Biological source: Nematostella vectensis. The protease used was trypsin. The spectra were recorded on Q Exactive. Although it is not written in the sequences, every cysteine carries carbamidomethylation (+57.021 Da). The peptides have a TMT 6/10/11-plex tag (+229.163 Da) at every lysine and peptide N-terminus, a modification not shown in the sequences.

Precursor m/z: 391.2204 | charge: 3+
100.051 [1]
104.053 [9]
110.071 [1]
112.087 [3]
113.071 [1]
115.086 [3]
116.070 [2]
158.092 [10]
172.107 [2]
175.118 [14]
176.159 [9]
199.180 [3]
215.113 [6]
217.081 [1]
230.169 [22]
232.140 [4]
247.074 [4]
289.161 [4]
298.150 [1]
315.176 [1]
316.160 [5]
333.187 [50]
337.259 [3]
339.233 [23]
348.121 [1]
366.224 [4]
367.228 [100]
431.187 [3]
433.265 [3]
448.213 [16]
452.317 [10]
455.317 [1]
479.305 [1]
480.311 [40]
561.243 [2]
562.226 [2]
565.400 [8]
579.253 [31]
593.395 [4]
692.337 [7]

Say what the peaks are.
  104.053 immonium M
  110.071 immonium H
  112.087 immonium R-NH3
  158.092 y1-NH3
  175.118 y1
  215.113 y2-NH3
  217.081 DT internal
  230.169 whole tag
  232.140 y2
  247.074 MD internal
  315.176 y3-H2O
  316.160 y3-NH3
  333.187 y3
  339.233 a1
  348.121 MDT internal
  367.228 b1
  431.187 y4-NH3
  448.213 y4
  452.317 a2
  480.311 b2
  561.243 y5-H2O
  562.226 y5-NH3
  565.400 a3
  579.253 y5
  593.395 b3
  692.337 y6

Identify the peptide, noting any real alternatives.
1) HIIMDTGR (99%)

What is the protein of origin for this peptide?
Thrombospondin (M4LY86), residues 1090 to 1097; number of other genes with the same peptide: 1.

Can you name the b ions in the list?
b1, b2 and b3.

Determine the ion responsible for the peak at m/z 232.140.
m/z 232.140: y2, the last 2 residues (GR), charge 1+.